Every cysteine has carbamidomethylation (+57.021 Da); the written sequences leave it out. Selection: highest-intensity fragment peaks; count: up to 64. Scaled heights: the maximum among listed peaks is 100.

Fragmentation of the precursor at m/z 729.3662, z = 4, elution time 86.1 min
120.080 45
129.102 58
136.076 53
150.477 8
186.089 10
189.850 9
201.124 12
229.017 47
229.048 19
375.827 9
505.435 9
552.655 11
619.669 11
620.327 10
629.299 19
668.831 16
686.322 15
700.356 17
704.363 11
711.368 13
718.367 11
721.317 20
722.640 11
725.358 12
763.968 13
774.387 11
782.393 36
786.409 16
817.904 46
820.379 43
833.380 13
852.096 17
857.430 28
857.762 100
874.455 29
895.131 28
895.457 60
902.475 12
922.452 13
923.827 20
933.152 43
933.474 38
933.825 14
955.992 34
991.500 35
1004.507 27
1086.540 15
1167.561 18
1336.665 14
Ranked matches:
* KEQGYDVIAYLANIGQKEDFEEARK: 0.90
Molecular formula: C129H200N34O43 | Intensity explained: 44% | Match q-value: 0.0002 | From protein: Argininosuccinate synthase (ASS1, P00966) | Location: 25-49 | Organism: Homo sapiens | Observed mass: 2913.436 Da
Matched peaks: y1-H2O = 129.10, imm. Y = 136.08, y14 2+ = 817.90, imm. F = 120.08, b7 = 820.38, b8 = 933.47, y13 2+ = 782.39, y17 2+ = 991.50, y16 2+ = 955.99, y15 2+ = 874.46, b9 = 1004.51, b6 = 721.32, b10 = 1167.56, y11 2+ = 668.83, y11 = 1336.67, y12 2+ = 725.36

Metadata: Organism(s): Homo sapiens. Experimental condition: material: frontal cortex; clinical group: Alzheimer's disease. The digestion used Lys-N. Mass spectrometer Orbitrap Eclipse, fragmentation HCD.